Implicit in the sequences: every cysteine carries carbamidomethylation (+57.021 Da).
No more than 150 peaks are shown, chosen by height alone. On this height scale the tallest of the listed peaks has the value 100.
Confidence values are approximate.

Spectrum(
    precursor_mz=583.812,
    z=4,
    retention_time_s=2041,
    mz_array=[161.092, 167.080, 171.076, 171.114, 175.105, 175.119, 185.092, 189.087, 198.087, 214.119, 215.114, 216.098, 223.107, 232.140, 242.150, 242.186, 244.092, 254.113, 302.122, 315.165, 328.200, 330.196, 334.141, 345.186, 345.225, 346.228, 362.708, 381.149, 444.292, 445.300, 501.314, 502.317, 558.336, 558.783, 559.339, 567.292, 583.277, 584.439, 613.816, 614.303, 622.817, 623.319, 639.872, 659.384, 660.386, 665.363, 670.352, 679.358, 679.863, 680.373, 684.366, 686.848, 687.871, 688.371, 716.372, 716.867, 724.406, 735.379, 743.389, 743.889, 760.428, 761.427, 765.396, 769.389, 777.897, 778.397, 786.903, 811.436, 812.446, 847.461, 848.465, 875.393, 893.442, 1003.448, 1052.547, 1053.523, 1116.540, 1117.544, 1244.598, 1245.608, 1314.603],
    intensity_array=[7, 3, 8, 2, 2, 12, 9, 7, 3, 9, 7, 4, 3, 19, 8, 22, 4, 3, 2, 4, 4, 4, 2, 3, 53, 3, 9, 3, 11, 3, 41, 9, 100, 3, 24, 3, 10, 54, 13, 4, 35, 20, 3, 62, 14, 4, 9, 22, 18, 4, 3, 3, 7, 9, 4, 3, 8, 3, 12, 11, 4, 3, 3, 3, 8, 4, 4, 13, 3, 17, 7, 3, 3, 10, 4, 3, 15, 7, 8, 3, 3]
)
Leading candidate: IKTSYGTLHDQLQSTTGGVLGR (confident)
Mods: none; Chemical formula: C100H166N30O34; Monoisotopic mass: 2331.2183 Da; Bond coverage: 13 of 21; Neutral mass: 2331.219 Da; Stretches of unproven order: I1-K2, T3-D10
Interpreted peaks:
| m/z | ion |
|---|---|
| 161.092 | internal-TS-CO |
| 171.076 | internal-TS-H2O |
| 171.114 | internal-LG |
| 175.119 | y1 |
| 189.087 | internal-TS |
| 198.087 | internal-QS-H2O |
| 214.119 | internal-GGV |
| 215.114 | y2-NH3 |
| 216.098 | internal-QS |
| 232.140 | y2 |
| 242.150 | internal-QL |
| 242.186 | b2 |
| 244.092 | internal-DQ |
| 315.165 | internal-TGGV |
| 328.200 | y3-NH3 |
| 330.196 | y7++ |
| 345.225 | y3 |
| 346.228 | y3 13C |
| 381.149 | internal-HDQ |
| 444.292 | y4 |
| 445.300 | y4 13C |
| 501.314 | y5 |
| 502.317 | y5 13C |
| 558.336 | y6 |
| 558.783 | b10++ |
| 559.339 | y6 13C |
| 613.816 | b11-H2O++ |
| 614.303 | b11-NH3++ |
| 622.817 | b11++ |
| 623.319 | b11++ 13C |
| 659.384 | y7 |
| 660.386 | y7 13C |
| 670.352 | b12-H2O++ |
| 679.358 | b12++ |
| 679.863 | b12++ 13C |
| 743.389 | b13++ |
| 743.889 | b13++ 13C |
| 760.428 | y8 |
| 761.427 | y8 13C |
| 777.897 | b14-H2O++ |
| 778.397 | b14-H2O++ 13C |
| 786.903 | b14++ |
| 847.461 | y9 |
| 848.465 | y9 13C |

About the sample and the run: Organism(s): Caulobacter vibrioides. The study maps protein interaction partners of the cell-division regulator DipM and its autolysin targets in Caulobacter crescentus by crosslinking co-immunoprecipitation and mass spectrometry. These runs belong to the SdpA-FLAG bait experiment, in which the FLAG-tagged lytic transglycosylase SdpA is compared with an untagged SdpA control strain. Sample details: strain: NA1000 derivative; material: cells; extract: anti-FLAG co-immunoprecipitation after formaldehyde crosslinking. Protein digestion was performed with trypsin. Fragment spectra were generated by HCD and measured on Q Exactive Plus.